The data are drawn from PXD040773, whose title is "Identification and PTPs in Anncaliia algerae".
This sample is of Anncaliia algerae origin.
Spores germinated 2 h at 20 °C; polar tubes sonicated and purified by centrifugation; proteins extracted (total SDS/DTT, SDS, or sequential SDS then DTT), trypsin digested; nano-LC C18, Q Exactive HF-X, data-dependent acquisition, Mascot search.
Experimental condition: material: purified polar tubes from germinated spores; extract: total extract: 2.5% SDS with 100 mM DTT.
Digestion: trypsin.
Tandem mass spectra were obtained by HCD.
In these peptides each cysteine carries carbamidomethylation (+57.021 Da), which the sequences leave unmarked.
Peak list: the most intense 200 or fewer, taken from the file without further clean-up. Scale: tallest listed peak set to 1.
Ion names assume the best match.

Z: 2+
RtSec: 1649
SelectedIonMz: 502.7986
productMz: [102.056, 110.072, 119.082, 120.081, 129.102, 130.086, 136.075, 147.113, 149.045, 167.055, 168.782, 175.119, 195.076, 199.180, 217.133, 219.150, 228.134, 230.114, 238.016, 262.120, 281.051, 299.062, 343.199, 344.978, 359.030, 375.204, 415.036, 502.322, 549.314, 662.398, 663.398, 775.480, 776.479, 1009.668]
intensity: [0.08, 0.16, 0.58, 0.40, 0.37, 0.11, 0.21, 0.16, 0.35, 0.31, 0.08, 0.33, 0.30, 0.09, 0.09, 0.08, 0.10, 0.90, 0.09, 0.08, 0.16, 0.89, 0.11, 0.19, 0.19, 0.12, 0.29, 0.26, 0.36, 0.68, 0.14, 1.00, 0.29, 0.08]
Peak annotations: 175.119 is y1 +R | 549.314 is y4 +NFI | 662.398 is y5 +I | 775.480 is y6 +I | 230.114 is b2 +TQ | 343.199 is b3 +I | 228.134 is int IN | 262.120 is int NF | 375.204 is int INF | 120.081 is Imm-F | 663.398 is y5 M+1 | 776.479 is y6 M+1
Possible identities:
#1 TQIINFIR, 98%
Modified residues: none
Molecular formula: C46H77N13O12
Matched intensity: 47%
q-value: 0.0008
Protein: Lysine--tRNA ligase (H312_01264, A0A059F2Q1)
Organism: Anncaliia algerae
Neutral mass: 1003.583 Da
Residues the ladder does not order: T1-Q2, N5-I7